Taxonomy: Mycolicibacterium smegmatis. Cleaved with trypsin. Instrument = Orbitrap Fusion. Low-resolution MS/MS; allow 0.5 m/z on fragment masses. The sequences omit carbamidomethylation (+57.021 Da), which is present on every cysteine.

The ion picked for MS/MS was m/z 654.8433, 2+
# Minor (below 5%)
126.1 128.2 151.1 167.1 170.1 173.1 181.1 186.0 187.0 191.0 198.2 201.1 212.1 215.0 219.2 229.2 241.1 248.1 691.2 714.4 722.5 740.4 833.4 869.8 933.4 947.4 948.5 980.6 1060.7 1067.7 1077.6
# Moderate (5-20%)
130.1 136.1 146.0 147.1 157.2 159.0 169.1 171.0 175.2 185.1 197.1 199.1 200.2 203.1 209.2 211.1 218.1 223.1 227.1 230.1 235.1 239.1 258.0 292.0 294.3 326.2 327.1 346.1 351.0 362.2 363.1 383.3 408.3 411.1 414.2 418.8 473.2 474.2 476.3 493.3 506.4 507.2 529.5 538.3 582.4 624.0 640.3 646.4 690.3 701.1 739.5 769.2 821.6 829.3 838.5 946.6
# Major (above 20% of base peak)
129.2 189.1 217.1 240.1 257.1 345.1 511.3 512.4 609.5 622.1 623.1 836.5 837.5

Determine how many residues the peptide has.
Its length is 12 residues.

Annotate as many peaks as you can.
y(2) +AK: 218.1
y(4) +PV: 414.2
y(5) +P: 511.3
y(6) +E: 640.3
y(7) +V: 739.5
y(8) +P: 836.5
y(8)++: 418.8
b(2) +SE: 217.1
b(3) +Q: 345.1
b(4) +Q: 473.2
y(5)-H2O: 493.3
y(9)-H2O: 946.6
b(2)-H2O: 199.1
b(3)-H2O: 327.1
a(2): 189.1
y(5) isotope: 512.4
y(8) isotope: 837.5

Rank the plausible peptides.
SEQQPVEPPVAK (prob. 99%)

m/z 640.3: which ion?
What appears at m/z 640.3 is y(6), namely the last 6 residues (EPPVAK), charge 1+.

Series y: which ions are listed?
y2, y4, y5, y6, y7 and y8.

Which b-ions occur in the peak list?
b2, b3 and b4.

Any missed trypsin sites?
Missed sites: 0.